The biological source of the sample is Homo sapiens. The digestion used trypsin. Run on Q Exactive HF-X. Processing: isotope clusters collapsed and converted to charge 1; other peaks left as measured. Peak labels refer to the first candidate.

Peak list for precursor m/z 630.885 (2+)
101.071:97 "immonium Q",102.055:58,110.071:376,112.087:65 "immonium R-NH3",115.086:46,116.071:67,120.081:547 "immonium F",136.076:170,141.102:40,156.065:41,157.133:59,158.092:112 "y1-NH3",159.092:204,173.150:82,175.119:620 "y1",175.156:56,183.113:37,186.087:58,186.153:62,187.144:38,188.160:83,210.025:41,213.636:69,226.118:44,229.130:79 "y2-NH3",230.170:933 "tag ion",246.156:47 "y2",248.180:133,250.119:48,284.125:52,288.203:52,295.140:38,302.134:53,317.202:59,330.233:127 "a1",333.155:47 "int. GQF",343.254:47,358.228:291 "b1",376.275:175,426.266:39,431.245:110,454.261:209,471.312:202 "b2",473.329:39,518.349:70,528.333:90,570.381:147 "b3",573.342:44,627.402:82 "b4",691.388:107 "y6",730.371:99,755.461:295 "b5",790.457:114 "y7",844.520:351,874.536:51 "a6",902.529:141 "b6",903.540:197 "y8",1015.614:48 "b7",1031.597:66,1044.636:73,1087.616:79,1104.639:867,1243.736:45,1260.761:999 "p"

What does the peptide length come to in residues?
9 residues in total.

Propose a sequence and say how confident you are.
[TMT6plex]-QLVGQFIAR
Match probability: 99%
Runners-up: n/a

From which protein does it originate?
Programmed cell death protein 4 (PDCD4, Q53EL6), residues 259 to 267.

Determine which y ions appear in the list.
y1, y2, y6, y7 and y8.

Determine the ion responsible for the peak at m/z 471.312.
m/z 471.312 is identified as b2, representing the first 2 residues (QL), charge 1+.

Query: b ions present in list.
b1, b2, b3, b4, b5, b6 and b7.